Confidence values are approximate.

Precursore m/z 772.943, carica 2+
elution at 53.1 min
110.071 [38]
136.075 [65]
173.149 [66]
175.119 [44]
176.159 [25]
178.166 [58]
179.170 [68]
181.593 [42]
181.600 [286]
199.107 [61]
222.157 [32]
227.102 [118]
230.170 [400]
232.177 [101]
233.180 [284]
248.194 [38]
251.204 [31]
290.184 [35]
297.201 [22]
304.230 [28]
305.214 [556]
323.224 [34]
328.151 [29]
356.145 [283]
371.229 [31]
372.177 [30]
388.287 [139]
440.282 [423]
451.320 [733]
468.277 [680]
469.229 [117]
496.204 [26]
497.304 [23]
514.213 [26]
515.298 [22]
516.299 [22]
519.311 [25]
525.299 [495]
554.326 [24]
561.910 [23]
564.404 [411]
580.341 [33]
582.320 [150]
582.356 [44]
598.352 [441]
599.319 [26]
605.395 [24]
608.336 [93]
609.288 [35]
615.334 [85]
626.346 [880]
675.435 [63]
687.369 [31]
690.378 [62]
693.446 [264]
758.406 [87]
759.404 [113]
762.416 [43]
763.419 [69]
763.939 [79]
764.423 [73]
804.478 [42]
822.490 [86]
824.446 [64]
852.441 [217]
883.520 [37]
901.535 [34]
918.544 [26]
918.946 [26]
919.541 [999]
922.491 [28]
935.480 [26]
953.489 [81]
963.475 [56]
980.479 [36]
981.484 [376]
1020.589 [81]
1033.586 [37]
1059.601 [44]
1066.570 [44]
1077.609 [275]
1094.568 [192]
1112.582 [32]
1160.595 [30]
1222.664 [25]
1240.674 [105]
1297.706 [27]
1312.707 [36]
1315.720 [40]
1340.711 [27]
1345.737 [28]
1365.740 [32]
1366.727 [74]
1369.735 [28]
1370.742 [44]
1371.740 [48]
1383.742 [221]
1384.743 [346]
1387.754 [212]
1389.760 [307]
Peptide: (tmtpro)-YGTPEELK(tmtpro) (99%)
Monoisotopic mass: 1543.8743 Da
Share of listed intensity explained: 65%
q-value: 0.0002
Neutral mass: 1543.871 Da
Fragment assignments:
451.32 → y1
564.40 → y2
693.45 → y3
822.49 → y4
919.54 → y5
1020.59 → y6
1077.61 → y7
468.28 → b1
525.30 → b2
626.35 → b3
852.44 → b5
981.48 → b6
1094.57 → b7
675.44 → y3-18
804.48 → y4-18
901.54 → y5-18
1059.60 → y7-18
608.34 → b3-18
963.48 → b6-18
440.28 → a1
497.30 → a2
598.35 → a3
824.45 → a5
953.49 → a6
1066.57 → a7
763.94 → precursor-18^2
764.42 → precursor-17^2
199.11 → int. TP
227.10 → int. PE
328.15 → int. TPE
356.15 → int. PEE
372.18 → int. EEL
469.23 → int. PEEL
136.08 → immonium Y
305.21 → cleaved tag

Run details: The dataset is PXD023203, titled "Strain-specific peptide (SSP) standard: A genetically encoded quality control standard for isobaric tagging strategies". The sample originates from Mus musculus. Recorded for this sample: material: liver; mixed channels: liver from 8 mouse strains (129S1/SvImJ, A/J, C57BL/6J, CAST/EiJ, NOD/ShiLtJ, NZO/HlLtJ, PWK/PhJ, WSB/EiJ). Protease: trypsin. Spectra were recorded on Orbitrap Eclipse using HCD fragmentation.